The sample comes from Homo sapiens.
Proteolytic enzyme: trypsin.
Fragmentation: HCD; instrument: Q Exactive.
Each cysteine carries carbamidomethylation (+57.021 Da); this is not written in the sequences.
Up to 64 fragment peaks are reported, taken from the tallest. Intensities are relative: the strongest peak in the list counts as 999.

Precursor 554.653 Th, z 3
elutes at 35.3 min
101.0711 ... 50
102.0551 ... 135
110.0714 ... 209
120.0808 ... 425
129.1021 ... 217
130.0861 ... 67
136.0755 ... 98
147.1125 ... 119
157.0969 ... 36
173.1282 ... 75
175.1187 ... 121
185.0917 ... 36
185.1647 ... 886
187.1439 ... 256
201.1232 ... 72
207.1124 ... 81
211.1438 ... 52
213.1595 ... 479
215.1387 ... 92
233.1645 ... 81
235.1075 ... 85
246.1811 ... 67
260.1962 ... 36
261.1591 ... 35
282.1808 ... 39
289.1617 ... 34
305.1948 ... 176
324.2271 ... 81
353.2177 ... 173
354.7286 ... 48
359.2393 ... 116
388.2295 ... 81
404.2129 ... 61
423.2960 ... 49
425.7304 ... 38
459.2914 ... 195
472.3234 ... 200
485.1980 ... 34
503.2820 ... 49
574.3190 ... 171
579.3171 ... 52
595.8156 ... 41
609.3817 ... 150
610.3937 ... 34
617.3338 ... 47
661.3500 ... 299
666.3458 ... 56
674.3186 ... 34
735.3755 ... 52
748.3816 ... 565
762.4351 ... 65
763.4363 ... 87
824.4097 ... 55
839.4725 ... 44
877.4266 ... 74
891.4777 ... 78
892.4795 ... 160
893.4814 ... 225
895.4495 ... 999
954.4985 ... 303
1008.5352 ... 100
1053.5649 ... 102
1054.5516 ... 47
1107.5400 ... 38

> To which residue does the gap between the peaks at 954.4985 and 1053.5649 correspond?
The gap is 99.0664, which matches valine (V), residue mass 99.0684.

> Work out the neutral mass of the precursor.
(m/z − 1.00728) × 3 = 1660.937 Da.

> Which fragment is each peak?
175.1187 is y1 +R, 359.2393 is y3 +IA, 472.3234 is y4 +I, 609.3817 is y5 +H, 305.1948 is y5++, 354.7286 is y6++ +V, 839.4725 is b8, 954.4985 is b9 +D, 1053.5649 is b10 +V, 595.8156 is b11++ +H, 110.0714 is imm. H

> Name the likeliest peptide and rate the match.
{"ARLLVGNDDVHIIAR": "confident"}

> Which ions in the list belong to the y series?
y1, y3, y4, y5 and y6.